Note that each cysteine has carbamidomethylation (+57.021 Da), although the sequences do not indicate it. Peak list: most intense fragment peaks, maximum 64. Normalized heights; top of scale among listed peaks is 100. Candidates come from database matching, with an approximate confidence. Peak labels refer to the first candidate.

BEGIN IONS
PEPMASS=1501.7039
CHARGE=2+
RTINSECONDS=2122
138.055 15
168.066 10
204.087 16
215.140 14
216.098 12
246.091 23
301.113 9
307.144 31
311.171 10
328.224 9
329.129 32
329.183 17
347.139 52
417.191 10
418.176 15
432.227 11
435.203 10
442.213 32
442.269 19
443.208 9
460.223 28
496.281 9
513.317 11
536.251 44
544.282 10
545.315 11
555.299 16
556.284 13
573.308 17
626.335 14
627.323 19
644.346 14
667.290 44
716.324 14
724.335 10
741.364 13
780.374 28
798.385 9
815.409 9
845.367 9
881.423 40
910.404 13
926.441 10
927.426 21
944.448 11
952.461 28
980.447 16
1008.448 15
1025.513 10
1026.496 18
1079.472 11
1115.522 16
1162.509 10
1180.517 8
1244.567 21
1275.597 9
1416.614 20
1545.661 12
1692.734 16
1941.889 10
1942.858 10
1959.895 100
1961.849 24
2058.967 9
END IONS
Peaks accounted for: 215.140 (int TL) | 216.098 (int NT) | 246.091 (b2) | 301.113 (int NGE) | 307.144 (y2) | 311.171 (int NTL-H2O) | 328.224 (int TLL) | 329.129 (b3-H2O) | 329.183 (int NTL) | 347.139 (b3) | 417.191 (y3-H2O) | 418.176 (y3-NH3) | 432.227 (a4) | 435.203 (y3) | 442.213 (b4-H2O) | 442.269 (int NTLL) | 460.223 (b4) | 536.251 (y4) | 545.315 (a5) | 555.299 (b5-H2O) | 556.284 (b5-NH3) | 573.308 (b5) | 626.335 (b6-H2O) | 627.323 (b6-NH3) | 644.346 (b6) | 667.290 (y5) | 741.364 (b7-NH3) | 780.374 (y6) | 798.385 (b8-NH3) | 815.409 (b8) | 881.423 (y7) | 926.441 (b9-H2O) | 927.426 (b9-NH3) | 944.448 (b9) | 952.461 (y8) | 980.447 (y17^2) | 1025.513 (b10-H2O) | 1026.496 (b10-NH3) | 1115.522 (y9) | 1244.567 (y10) | 1416.614 (y12) | 1545.661 (y13) | 1692.734 (y14) | 1941.889 (y17-H2O) | 1942.858 (y17-NH3) | 1959.895 (y17) | 2058.967 (y18)
Likeliest peptide: MNTLLANGEVPGLFEGDEYATLMTQCK
Posterior probability: 0.98
Formula: C129H204N32O44S3
Theoretical neutral mass: 3001.3871 Da
Explained intensity: 82%
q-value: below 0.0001
Organism: Homo sapiens
Order not shown by the fragments: M1-N2, N7-G8, P11-L13, G16-D17, C26-K27

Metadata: Sample from Homo sapiens. Sample details: strain: Panc-1; material: pancreatic ductal adenocarcinoma cells; treatment: pull-down with bait Flag-PAI-1; extract: anti-Flag immunoprecipitate. The protease here was trypsin. How were the spectra acquired? On Q Exactive Plus, using HCD.